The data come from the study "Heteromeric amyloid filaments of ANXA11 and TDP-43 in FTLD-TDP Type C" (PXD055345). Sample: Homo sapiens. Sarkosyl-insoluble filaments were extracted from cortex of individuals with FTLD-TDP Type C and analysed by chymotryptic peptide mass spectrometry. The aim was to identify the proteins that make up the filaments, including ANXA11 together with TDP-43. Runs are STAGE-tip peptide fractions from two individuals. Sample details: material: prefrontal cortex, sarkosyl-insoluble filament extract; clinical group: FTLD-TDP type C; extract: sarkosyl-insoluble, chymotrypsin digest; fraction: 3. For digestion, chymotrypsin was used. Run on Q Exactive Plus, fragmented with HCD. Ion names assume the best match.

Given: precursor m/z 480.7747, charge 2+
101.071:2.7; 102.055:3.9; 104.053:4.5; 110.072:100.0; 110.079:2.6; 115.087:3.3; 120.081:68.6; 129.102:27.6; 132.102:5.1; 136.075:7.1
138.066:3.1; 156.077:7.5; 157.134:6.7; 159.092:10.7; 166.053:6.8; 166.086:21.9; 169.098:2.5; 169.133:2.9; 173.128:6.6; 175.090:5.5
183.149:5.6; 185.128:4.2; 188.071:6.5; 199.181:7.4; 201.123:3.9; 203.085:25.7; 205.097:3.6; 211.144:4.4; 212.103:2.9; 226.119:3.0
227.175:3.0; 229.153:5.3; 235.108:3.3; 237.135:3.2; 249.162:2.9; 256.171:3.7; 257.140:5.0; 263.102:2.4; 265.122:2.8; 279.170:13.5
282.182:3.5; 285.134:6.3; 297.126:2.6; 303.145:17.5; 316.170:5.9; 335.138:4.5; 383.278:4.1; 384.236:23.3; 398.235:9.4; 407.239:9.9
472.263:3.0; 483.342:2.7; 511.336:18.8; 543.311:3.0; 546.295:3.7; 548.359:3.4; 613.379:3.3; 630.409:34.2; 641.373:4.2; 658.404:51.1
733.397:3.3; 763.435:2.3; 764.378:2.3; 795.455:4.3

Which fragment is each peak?
110.072	imm H
120.081	imm F
658.404	b5
630.409	a5
166.086	y1
511.336	b4
303.145	y2
398.235	b6++
199.181	LI-CO internal
285.134	y2-H2O
795.455	b6
641.373	b5-NH3
383.278	b3
256.171	b4++
472.263	precursor-NH3++
227.175	LI internal
101.071	imm Q
483.342	a4

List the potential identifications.
RLIQFHF [0.90]

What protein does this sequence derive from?
Carbonic anhydrase 2 (CA2, P00918), residues 89 to 95.